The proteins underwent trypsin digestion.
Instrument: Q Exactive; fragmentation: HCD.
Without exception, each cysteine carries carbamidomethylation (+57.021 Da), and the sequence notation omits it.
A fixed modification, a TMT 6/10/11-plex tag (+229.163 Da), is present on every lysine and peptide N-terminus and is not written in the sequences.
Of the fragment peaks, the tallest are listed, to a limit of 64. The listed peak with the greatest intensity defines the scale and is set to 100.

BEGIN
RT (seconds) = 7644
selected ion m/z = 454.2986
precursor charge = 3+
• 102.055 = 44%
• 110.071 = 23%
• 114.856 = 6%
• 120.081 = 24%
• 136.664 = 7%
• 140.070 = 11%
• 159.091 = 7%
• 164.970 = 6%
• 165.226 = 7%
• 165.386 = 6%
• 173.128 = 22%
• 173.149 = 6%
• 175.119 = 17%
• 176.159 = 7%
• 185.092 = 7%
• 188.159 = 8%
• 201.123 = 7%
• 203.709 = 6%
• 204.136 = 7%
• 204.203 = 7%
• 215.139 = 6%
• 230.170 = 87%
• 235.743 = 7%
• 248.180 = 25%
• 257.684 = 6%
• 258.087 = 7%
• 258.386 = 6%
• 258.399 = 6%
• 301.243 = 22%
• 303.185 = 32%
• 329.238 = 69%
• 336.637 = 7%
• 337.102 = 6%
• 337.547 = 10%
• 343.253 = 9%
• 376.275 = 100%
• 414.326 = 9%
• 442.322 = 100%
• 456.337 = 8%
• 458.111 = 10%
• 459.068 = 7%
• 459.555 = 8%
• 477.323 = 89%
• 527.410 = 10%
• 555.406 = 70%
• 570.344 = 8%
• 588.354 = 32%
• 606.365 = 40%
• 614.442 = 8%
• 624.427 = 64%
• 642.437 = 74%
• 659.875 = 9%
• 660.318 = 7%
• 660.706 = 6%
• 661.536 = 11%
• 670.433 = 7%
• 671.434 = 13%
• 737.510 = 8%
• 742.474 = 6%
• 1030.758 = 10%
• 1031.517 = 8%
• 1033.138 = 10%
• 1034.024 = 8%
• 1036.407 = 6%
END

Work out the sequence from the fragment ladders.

Precursor (3+) at m/z 454.2986: neutral mass 1359.874 Da.

The y series is read from the C-terminus and starts from water plus a proton (19.018):
y1 376.275: +357.257 = K(+229.16)
y2 477.323: +101.048 = T
y3 606.365: +129.042 = E
The last y ion falls 754.52 short of MH+, which corresponds to a gap, not read here

The b ladder begins at 1.007 (a proton) and is read from the N-terminus:
b1 329.238: +328.231 = V with the terminal +229.16
b2 442.322: +113.084 = L/I
b3 555.406: +113.084 = L/I
b4 642.437: +87.031 = S

b 642.437 plus y 606.365 differs from the neutral mass plus two protons by 113.09 = L/I

Calculated mass 1359.874 Da; matched peptide VLLSLETK. Telling L from I takes more than these masses.

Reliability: 99%
Marked peaks:
mz,ion
102.055,imm(E)
173.128,internal LS-CO
201.123,internal LS
230.170,whole tag
301.243,a1
329.238,b1
376.275,y1
414.326,a2
442.322,b2
477.323,y2
527.410,a3
555.406,b3
588.354,y3-H2O
606.365,y3
614.442,a4
624.427,b4-H2O
642.437,b4
737.510,b5-H2O